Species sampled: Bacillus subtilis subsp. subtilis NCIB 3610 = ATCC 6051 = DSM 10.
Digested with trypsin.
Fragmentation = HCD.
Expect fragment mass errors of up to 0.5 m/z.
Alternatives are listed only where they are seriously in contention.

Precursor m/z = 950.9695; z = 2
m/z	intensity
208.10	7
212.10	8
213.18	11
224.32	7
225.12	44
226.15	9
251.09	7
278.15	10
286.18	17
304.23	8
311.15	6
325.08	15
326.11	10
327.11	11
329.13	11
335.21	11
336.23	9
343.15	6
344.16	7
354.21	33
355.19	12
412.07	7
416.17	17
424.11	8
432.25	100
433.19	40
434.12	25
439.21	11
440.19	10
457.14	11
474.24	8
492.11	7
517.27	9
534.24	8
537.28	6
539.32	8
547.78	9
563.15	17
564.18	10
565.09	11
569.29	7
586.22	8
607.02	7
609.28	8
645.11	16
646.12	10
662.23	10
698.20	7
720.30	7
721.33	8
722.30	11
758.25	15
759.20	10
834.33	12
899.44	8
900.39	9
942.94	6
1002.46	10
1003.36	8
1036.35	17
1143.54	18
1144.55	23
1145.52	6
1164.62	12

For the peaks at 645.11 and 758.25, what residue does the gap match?
The match is leucine or isoleucine (L/I): gap 113.14, residue mass 113.08.

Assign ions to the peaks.
b2 225.12 | b3 354.21 | b3 M+1 355.19 | y4-H2O 474.24 | y4 492.11 | b4 517.27 | y5 607.02 | b5 645.11 | y6 720.30 | b6 758.25 | y10 1143.54 | b10-NH3 1164.62

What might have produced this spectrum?
SHEYQIPNLVLDETDK
Chance of being right: 99%

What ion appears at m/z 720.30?
m/z: 720.30 | Ion: y6 | Description: the last 6 residues (LDETDK), charge 1+

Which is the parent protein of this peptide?
Uncharacterized HTH-type transcriptional regulator YwrC (ywrC, O05217), residues 2 to 17.